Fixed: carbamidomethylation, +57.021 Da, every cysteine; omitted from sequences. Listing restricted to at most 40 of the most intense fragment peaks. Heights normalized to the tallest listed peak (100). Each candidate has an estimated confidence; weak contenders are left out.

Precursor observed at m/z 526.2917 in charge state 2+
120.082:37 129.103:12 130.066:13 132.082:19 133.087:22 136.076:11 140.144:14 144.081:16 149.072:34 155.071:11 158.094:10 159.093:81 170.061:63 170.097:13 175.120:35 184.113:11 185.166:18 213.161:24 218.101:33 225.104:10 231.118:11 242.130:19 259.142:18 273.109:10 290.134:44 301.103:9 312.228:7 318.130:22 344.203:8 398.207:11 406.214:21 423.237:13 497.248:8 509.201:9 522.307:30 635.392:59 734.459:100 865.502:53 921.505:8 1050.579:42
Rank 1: WMVIVFTR [99%]
Mods: none
Elemental formula: C51H78N12O10S
Theoretical neutral mass: 1050.5685 Da
Share of listed intensity explained: 60%
Bond coverage: 6 of 7
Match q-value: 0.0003
Organism: Homo sapiens
Fragment assignments: y6 = 734.459, imm. W = 159.093, y5 = 635.392, y7 = 865.502, a2 = 290.134, imm. F = 120.082, y1 = 175.120, y4 = 522.307, internal-VI = 213.161, b2 = 318.130, y3-NH3 = 406.214, internal-VI-CO = 185.166, y2-NH3 = 259.142, y3 = 423.237, internal-MV = 231.118, y1-NH3 = 158.094, internal-MVI = 344.203, internal-VIV = 312.228

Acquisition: The sample was taken from Homo sapiens. Sample conditions: strain: Jurkat clone E6-1; material: cells; medium: RPMI-1640 with 10% FBS. The peptides result from digestion with trypsin. Mass spectrometer used: Q Exactive. Charge deconvolution was applied to those fragments whose charge was readable.